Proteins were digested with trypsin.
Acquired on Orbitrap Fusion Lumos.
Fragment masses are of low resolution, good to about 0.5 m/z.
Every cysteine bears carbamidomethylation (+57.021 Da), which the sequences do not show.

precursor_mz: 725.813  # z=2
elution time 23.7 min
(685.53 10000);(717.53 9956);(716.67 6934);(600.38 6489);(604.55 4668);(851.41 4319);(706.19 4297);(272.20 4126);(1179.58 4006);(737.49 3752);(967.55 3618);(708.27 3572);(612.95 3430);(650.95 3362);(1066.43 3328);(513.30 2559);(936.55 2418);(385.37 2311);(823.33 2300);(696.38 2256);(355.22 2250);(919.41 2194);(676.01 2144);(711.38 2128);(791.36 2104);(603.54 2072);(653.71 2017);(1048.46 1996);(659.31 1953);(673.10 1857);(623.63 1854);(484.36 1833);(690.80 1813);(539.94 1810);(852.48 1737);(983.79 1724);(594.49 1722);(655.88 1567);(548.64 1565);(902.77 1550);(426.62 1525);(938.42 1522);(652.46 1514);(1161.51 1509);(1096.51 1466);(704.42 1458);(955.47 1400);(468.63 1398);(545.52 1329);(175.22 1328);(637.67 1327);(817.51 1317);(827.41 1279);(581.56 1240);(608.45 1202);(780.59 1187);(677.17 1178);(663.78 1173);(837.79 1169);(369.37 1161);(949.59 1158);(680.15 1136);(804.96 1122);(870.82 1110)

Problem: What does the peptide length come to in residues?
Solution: Residues: 12.

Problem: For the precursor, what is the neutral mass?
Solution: With 1.00728 as the proton mass, (m/z − 1.00728) × 2 = 1449.611 Da.

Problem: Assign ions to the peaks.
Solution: y_1 (175.22); y_2 (272.20); b_3 (355.22); y_6++ (369.37); y_3 (385.37); b_4 or y_8++ (484.36); y_4 (513.30); y_5 (600.38); y_10++ (612.95); b_6-H2O (696.38); precursor-H2O++ (716.67); y_6 (737.49); a_7 (823.33); b_7 (851.41); y_7 (852.48); b_8 (938.42); y_8 (967.55); b_9-H2O (1048.46); b_9 (1066.43); y_9 (1096.51); b_10-H2O (1161.51); b_10 (1179.58)

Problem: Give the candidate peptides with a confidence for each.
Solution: (-17.03)-QDQEDDHSQLPR
Probability correct: 0.99
Could also be: none found

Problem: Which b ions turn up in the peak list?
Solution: b3, b7, b8, b9 and b10.

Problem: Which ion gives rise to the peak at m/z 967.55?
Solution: m/z 967.55: y_8, the last 8 residues (DDHSQLPR), charge 1+.